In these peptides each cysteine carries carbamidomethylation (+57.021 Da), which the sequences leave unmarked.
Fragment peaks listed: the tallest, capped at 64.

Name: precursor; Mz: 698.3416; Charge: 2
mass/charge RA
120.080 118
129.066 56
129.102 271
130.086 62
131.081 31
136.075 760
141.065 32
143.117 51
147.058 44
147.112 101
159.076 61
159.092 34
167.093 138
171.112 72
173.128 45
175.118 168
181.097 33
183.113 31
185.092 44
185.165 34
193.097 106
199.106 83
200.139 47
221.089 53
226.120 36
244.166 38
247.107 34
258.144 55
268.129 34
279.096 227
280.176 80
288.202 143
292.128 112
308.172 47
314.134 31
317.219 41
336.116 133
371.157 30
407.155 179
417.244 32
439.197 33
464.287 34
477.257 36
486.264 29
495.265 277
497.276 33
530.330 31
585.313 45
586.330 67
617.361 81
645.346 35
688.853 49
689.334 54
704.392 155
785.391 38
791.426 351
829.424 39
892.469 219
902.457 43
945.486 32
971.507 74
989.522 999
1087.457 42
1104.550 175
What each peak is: 175.118: y1+ +R | 288.202: y2+ +I | 417.244: y3+ +E | 530.330: y4+ +L | 617.361: y5+ +S | 704.392: y6+ +S | 791.426: y7+ +S | 892.469: y8+ +T | 989.522: y9+ +P | 495.265: y9++ | 1104.550: y10+ +D | 129.066: b2+ +AG | 292.128: b3+ +Y | 407.155: b4+ +D | 971.507: y9-H2O+ | 486.264: y9-H2O++ | 689.334: precursor-H2O++ | 171.112: int(PT-CO) | 181.097: int(PT-H2O) | 193.097: int(GY-CO) | 199.106: int(PT) | 221.089: int(GY) | 279.096: int(YD) | 314.134: int(DPT) | 336.116: int(GYD) | 136.075: Imm-Y
Best hit: AGYDPTSSSLEIR, 0.99
PTMs: none | Monoisotopic mass: 1394.6678 Da | Explained intensity: 69% | Precursor neutral mass: 1394.669 Da | Order not shown by the fragments: A1-G2

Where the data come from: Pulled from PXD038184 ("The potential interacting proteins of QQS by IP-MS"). This sample is of Arabidopsis thaliana origin. Sample conditions: material: anthers; time: flower stage 12-15; extract: immunoprecipitate. Cleavage enzyme: trypsin. Instrument and fragmentation method: LTQ, HCD.